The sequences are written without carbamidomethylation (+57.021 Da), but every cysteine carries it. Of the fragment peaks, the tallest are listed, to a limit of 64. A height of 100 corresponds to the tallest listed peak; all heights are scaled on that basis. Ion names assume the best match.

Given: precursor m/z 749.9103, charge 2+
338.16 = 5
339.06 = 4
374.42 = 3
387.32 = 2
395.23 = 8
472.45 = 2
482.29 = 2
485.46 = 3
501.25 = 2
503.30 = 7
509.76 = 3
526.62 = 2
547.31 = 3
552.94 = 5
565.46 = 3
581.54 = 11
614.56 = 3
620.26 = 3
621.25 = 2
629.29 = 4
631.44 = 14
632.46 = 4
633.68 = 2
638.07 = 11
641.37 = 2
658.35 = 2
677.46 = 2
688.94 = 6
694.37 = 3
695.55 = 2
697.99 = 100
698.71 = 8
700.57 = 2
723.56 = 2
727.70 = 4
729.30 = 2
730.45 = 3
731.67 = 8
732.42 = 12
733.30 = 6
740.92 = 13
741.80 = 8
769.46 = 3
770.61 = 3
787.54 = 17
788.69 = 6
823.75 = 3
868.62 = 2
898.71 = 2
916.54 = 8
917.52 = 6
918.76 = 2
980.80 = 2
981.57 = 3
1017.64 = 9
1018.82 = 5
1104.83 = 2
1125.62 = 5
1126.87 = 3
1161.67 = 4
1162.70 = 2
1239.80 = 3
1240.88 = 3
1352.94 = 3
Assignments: {"y(7)": 787.54, "y(5)": 631.44, "precursor-H2O++": 740.92, "y(12)++": 638.07, "y(11)++": 581.54, "y(9)": 1017.64, "y(8)": 916.54, "b(4)": 395.23, "y(4)": 503.30, "y(7) 13C": 788.69, "y(10)++": 552.94, "b(3)": 338.16, "b(11)": 1125.62, "y(9) 13C": 1018.82, "y(5) 13C": 632.46, "y(11)": 1161.67, "b(12)": 1239.80, "b(7)-H2O": 694.37, "y(6)": 730.45, "b(6)-H2O": 565.46, "b(12) 13C": 1240.88, "b(9)": 868.62, "y(11) 13C": 1162.70, "b(5)": 482.29, "b(7)-H2O 13C": 695.55}
Proposed sequence: [Gln->pyro-Glu]-QLLGSTEGVKENLK
Confidence: 0.99
PTMs: cyclisation to pyroglutamate on the N-terminus
Calculated monoisotopic mass: 1497.8039 Da
Bonds covered: 11 of 13
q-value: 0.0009
Protein: Trigger factor (tig, A0A7V9Z441)
Observed mass: 1497.806 Da

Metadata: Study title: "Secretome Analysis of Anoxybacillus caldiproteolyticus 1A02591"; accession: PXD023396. Species sampled: Thermaerobacillus caldiproteolyticus. Culture supernatant after 12 h at 55°C in casein medium; proteins precipitated with TCA/acetone, denatured in guanidine-HCl, reduced, alkylated, trypsin digested, ZipTip C18 desalted; LC-MS/MS on LTQ Orbitrap Elite. The sample: strain: 1A02591; material: culture supernatant (secretome); medium: casein medium (0.3% casein, 0.2% yeast extract, artificial seawater, pH 7.5); time: 12 h growth at 55°C; extract: TCA/acetone precipitated proteins, trypsin digest; genome: JAEILW000000000. The digest was prepared with trypsin. Fragmentation was carried out by CID, with LTQ Orbitrap Elite as the instrument. Expect fragment mass errors of up to 0.5 m/z.